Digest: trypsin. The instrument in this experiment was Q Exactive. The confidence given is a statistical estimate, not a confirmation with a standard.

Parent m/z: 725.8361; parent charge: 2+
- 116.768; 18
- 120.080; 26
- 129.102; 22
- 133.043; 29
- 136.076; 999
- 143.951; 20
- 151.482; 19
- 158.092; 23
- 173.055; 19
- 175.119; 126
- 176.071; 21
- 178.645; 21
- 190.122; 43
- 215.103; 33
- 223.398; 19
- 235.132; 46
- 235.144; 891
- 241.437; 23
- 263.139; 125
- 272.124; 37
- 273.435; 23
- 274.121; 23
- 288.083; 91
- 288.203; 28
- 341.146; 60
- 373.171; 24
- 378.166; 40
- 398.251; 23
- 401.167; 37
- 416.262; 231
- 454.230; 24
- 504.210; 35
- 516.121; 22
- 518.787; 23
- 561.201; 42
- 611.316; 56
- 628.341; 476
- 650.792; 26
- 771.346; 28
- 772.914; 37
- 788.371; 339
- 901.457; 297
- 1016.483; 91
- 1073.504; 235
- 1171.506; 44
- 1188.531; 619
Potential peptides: {"YVDGDLC(+57.02)PDQIR": "99%"}
Modified residues: carbamidomethylation on C7; Molecular formula: C61H95N17O22S; Calculated mass: 1449.6558 Da; Error: +1.3 ppm; Explained intensity: 91%; Cleavages seen: 9 of 11; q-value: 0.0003; Observed mass: 1449.658 Da; Residues whose order the peaks leave open: Y1-V2, P8-D9
Peak annotations: 175.119 y1 +R | 288.203 y2 +I | 416.262 y3 +Q | 628.341 y5 +PD | 788.371 y6 +C(+57.02) | 901.457 y7 +L | 1016.483 y8 +D | 1073.504 y9 +G | 1188.531 y10 +D | 263.139 b2 +YV | 378.166 b3 +D | 158.092 y1-NH3 | 398.251 y3-H2O | 611.316 y5-NH3 | 771.346 y6-NH3 | 1171.506 y10-NH3 | 235.144 a2 | 173.055 DG internal | 215.103 VD internal | 272.124 VDG internal | 274.121 LC(+57.02) internal | 288.083 DGD internal | 341.146 PDQ internal | 401.167 DGDL internal | 454.230 PDQI internal | 133.043 immonium C(cam) | 136.076 immonium Y